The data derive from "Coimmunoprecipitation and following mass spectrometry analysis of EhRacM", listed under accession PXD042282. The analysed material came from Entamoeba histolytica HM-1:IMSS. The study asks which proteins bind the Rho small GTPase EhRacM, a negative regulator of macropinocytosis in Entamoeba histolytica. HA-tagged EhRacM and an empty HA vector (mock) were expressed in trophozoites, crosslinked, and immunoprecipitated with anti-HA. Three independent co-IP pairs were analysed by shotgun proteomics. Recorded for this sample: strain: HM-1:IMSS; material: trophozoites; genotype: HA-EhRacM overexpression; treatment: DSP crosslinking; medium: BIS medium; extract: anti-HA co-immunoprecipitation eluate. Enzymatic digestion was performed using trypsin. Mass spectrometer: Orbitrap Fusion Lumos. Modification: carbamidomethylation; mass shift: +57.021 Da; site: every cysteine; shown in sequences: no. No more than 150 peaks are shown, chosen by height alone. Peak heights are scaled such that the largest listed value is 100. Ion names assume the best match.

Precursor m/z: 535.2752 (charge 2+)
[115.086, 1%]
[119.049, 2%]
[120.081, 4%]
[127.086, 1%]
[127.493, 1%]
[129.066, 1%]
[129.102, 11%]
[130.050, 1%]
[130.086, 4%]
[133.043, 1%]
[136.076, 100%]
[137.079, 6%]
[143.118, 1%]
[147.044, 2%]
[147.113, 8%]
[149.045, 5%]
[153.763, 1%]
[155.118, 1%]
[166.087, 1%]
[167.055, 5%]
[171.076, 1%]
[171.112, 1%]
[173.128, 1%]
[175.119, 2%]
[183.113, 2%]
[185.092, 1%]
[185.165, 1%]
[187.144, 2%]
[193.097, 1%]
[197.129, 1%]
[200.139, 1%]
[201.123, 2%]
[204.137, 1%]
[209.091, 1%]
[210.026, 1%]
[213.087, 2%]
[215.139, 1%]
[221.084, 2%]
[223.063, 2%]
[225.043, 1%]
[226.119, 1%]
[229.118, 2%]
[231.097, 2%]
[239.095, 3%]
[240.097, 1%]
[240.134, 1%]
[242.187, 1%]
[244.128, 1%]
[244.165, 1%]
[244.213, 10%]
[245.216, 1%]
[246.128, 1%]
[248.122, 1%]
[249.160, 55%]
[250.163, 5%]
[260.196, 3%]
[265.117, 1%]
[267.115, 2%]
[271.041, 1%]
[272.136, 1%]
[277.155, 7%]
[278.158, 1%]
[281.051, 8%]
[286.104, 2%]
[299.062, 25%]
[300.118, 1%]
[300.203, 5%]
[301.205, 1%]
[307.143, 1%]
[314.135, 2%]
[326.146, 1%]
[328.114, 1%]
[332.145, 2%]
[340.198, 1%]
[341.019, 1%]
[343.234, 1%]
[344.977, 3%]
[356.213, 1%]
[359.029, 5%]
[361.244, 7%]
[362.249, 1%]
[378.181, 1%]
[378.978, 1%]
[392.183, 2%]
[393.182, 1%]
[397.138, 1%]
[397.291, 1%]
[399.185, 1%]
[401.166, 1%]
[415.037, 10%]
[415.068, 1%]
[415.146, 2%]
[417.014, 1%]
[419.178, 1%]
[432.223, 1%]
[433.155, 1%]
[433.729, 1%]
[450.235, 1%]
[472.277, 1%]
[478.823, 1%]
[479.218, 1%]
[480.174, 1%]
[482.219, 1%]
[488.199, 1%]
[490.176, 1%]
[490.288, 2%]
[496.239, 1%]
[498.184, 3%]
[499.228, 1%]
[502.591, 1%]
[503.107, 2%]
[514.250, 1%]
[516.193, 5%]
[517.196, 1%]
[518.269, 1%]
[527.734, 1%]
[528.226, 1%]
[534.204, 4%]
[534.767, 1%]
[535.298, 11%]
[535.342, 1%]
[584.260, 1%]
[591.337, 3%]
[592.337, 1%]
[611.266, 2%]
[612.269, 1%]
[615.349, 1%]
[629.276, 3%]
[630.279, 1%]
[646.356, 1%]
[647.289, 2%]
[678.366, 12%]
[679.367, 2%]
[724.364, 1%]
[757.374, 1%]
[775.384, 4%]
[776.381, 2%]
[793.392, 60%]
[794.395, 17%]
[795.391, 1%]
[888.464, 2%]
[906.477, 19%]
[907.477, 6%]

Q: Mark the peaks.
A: y1 = 147.113, y2 = 260.196, y3 = 361.244, y4 = 490.288, y5 = 591.337, y6 = 678.366, y7 = 793.392, y8 = 906.477, b2 = 277.155, b3 = 392.183, b4 = 479.218, y1-H2O = 129.102, y1-NH3 = 130.086, y2-H2O = 242.187, y3-H2O = 343.234, y4-H2O = 472.277, y7-H2O = 775.384, y8-H2O = 888.464, a2 = 249.160, internal TL-CO = 187.144, internal TL-H2O = 197.129, internal LD-CO = 201.123, internal TE-H2O = 213.087, internal TL = 215.139, internal LD = 229.118, internal TE = 231.097, internal TET-H2O = 314.135, internal TET = 332.145, internal STET = 419.178, internal DSTE = 433.155, imm. Y = 136.076, imm. Y 13C = 137.079, a2 13C = 250.163, b2 13C = 278.158, y3 13C = 362.249, b3 13C = 393.182, y5 13C = 592.337, y6 13C = 679.367, y7-H2O 13C = 776.381, y7 13C = 794.395, y8 13C = 907.477

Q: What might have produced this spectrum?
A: {"YLDSTETLK": 0.99}

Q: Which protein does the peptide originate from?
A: Uncharacterized protein (EHI_123280, C4MAL8), residues 6 to 14.

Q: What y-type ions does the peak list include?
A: y1, y2, y3, y4, y5, y6, y7 and y8.

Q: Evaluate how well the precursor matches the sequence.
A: Against the calculated m/z of 535.2742, the error is +1.8 ppm.